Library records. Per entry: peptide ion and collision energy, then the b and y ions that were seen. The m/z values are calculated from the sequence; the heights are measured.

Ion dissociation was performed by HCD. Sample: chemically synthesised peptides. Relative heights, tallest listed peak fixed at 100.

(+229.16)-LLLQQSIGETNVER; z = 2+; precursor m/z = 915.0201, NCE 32
175.119 | 58.0% y1
304.162 | 9.0% y2
343.254 | 100.0% b1
403.230 | 5.0% y3
456.338 | 97.0% b2
517.273 | 7.0% y4
569.422 | 66.0% b3
618.321 | 35.0% y5
697.481 | 47.0% b4
747.363 | 4.0% y6
804.385 | 38.0% y7
825.540 | 34.0% b5
912.572 | 31.0% b6
917.469 | 17.0% y8
1004.501 | 40.0% y9
1025.656 | 22.0% b7
1082.677 | 10.0% b8
1132.559 | 38.0% y10
1211.720 | 20.0% b9
1260.618 | 56.0% y11
1312.767 | 5.0% b10
1373.702 | 65.0% y12
1426.810 | 7.0% b11
1486.786 | 59.0% y13
1525.879 | 5.0% b12
1654.921 | 16.0% b13

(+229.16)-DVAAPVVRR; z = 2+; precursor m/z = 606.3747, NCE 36
175.119 | 100.0% y1
313.708 | 3.0% y5++
345.197 | 38.0% b1
430.288 | 2.0% y3
434.280 | 13.0% y8++
444.266 | 15.0% b2
515.303 | 26.0% b3
519.319 | 15.0% b8++
586.340 | 54.0% b4
626.410 | 9.0% y5
683.393 | 6.0% b5
697.447 | 5.0% y6
768.484 | 7.0% y7
782.461 | 25.0% b6
867.552 | 18.0% y8
881.529 | 18.0% b7
1037.630 | 39.0% b8

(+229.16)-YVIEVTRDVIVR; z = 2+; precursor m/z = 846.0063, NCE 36
175.119 | 84.0% y1
393.234 | 53.0% b1
479.296 | 8.0% y8++
486.340 | 100.0% y4
492.302 | 47.0% b2
601.367 | 20.0% y5
603.340 | 23.0% b8++
605.386 | 28.0% b3
649.893 | 9.0% y11++
652.874 | 11.0% b9++
709.416 | 19.0% b10++
734.429 | 43.0% b4
758.950 | 29.0% b11++
833.497 | 28.0% b5
957.584 | 21.0% y8
1086.627 | 10.0% y9
1199.711 | 18.0% y10
1205.673 | 87.0% b8
1298.779 | 17.0% y11
1417.825 | 15.0% b10
1516.894 | 76.0% b11

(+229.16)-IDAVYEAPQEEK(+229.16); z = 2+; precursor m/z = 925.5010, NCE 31
343.254 | 25.0% b1
376.276 | 33.0% y1
458.281 | 69.0% b2
505.318 | 22.0% y2
529.318 | 36.0% b3
628.387 | 61.0% b4
634.361 | 11.0% y3
762.419 | 3.0% y4
791.450 | 29.0% b5
859.472 | 100.0% y5
920.493 | 62.0% b6
930.509 | 51.0% y6
991.530 | 67.0% b7
1059.552 | 24.0% y7
1216.641 | 5.0% b9
1222.615 | 46.0% y8
1321.684 | 15.0% y9
1345.684 | 8.0% b10
1392.721 | 30.0% y10
1474.726 | 9.0% b11
1507.748 | 19.0% y11

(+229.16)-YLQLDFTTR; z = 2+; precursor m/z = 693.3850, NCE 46
175.119 | 89.0% y1
276.167 | 21.0% y2
377.214 | 13.0% y3
393.234 | 100.0% b1
506.318 | 67.0% b2
524.283 | 86.0% y4
634.376 | 74.0% b3
639.310 | 8.0% y5
747.460 | 12.0% b4
752.394 | 8.0% y6
862.487 | 59.0% b5
880.452 | 4.0% y7
993.536 | 5.0% y8
1009.556 | 2.0% b6

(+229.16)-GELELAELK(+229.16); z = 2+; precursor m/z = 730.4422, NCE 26
287.192 | 13.0% b1
376.276 | 82.0% y1
416.234 | 65.0% b2
489.360 | 92.0% y2
529.318 | 39.0% b3
618.402 | 46.0% y3
658.361 | 92.0% b4
689.440 | 71.0% y4
771.445 | 72.0% b5
802.524 | 67.0% y5
842.482 | 51.0% b6
931.566 | 43.0% y6
971.525 | 100.0% b7
1044.650 | 49.0% y7
1084.609 | 51.0% b8
1173.693 | 13.0% y8

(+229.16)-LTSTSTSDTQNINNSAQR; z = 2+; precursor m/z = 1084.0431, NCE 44
175.119 | 76.0% y1
303.178 | 10.0% y2
343.254 | 100.0% b1
374.215 | 22.0% y3
444.302 | 47.0% b2
461.247 | 25.0% y4
531.334 | 40.0% b3
575.290 | 17.0% y5
632.382 | 31.0% b4
689.333 | 18.0% y6
719.414 | 27.0% b5
820.461 | 14.0% b6
907.493 | 6.0% b7
916.460 | 9.0% y8
1022.520 | 47.0% b8
1044.518 | 12.0% y9
1123.568 | 9.0% b9
1145.566 | 62.0% y10
1251.627 | 11.0% b10
1260.593 | 7.0% y11
1347.625 | 10.0% y12
1365.670 | 7.0% b11
1723.784 | 6.0% y16

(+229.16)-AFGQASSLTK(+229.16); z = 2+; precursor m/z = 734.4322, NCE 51
301.207 | 100.0% b1
376.276 | 23.0% y1
448.276 | 37.0% b2
477.323 | 16.0% y2
505.297 | 32.0% b3
590.407 | 3.0% y3
633.356 | 32.0% b4
677.440 | 2.0% y4
704.393 | 10.0% b5
764.472 | 2.0% y5
791.425 | 7.0% b6
878.457 | 2.0% b7

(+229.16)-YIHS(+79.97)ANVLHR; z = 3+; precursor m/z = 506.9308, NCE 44
156.593 | 1.0% y2++
175.119 | 58.0% y1
312.178 | 19.0% y2
322.192 | 12.0% b3++
393.234 | 100.0% b1
405.691 | 3.0% b4++
425.262 | 28.0% y3
506.318 | 73.0% b2
524.330 | 15.0% y4
638.373 | 15.0% y5
643.377 | 5.0% b3
709.410 | 9.0% y6